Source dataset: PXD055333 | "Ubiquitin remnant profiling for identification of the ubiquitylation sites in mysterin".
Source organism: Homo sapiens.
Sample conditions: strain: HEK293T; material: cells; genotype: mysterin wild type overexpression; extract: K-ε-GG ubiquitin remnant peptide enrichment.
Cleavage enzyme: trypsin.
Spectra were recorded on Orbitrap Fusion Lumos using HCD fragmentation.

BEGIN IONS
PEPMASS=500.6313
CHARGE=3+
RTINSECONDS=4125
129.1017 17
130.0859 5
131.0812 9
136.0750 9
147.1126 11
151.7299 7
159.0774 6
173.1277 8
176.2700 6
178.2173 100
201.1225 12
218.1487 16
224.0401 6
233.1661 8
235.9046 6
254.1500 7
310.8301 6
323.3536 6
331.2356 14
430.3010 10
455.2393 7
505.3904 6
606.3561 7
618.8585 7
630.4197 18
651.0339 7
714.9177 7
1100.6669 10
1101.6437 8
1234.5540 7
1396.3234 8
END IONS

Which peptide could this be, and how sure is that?
#1 ASLQDLK(gg)TVVIAK (99%)

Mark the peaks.
y1-18 129.1017; y1-17 130.0859; a2 131.0812; y1 147.1126; b2 159.0774; y2-17 201.1225; y2 218.1487; b3-18 254.1500; y3 331.2356; y4 430.3010; y10-17^2+ 606.3561; y6 630.4197; y12^2+ 714.9177; y9 1100.6669

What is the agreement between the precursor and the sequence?
Taking 500.6312 as the calculated m/z, the error equals +0.1 ppm.

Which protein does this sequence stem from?
Nischarin (NISCH, Q9Y2I1), residues 1003 to 1015.

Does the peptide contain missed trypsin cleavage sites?
None present.